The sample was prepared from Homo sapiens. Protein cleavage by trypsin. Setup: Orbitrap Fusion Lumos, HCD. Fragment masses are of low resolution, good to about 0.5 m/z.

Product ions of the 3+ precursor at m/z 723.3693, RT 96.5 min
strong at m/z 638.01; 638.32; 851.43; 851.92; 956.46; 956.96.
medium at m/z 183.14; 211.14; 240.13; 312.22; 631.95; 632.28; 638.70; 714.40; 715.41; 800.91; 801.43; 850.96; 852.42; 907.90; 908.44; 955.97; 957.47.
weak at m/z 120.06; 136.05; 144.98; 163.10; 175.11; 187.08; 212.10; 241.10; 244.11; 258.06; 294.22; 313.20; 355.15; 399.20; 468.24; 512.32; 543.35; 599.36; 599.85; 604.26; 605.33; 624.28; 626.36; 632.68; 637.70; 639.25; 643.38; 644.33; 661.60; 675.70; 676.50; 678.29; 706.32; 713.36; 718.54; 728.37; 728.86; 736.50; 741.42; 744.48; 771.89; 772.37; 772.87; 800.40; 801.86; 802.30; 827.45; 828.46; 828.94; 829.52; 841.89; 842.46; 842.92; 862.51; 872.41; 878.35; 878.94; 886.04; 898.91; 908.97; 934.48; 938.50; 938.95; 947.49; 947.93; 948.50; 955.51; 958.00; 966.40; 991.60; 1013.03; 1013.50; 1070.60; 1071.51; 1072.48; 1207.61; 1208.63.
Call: [Carbamyl]-TLPLTGSTFHDQIAMLSHR
Estimated confidence: 90%
Formula: C94H150N28O29S
Error: +0.8 ppm
Intensity explained: 33%
Backbone bonds with an ion: 15 of 18
Protein match: Double-stranded RNA-specific adenosine deaminase (ADAR, P55265)
Location: 832-850
Species: Homo sapiens
Ions assigned:
* 175.11 = y1
* 312.22 = y2
* 399.20 = y3
* 512.32 = y4
* 643.38 = y5
* 714.40 = y6
* 827.45 = y7
* 955.51 = y8
* 1070.60 = y9
* 1207.61 = y10
* 850.96 = y15++
* 907.90 = y16++
* 956.46 = y17++
* 638.01 = y17+++
* 144.98 = b1
* 258.06 = b2
* 355.15 = b3
* 468.24 = b4
* 713.36 = b7
* 631.95 = y17-H2O+++
* 240.13 = b2-H2O
* 120.06 = imm F
* 644.33 = y5 isotope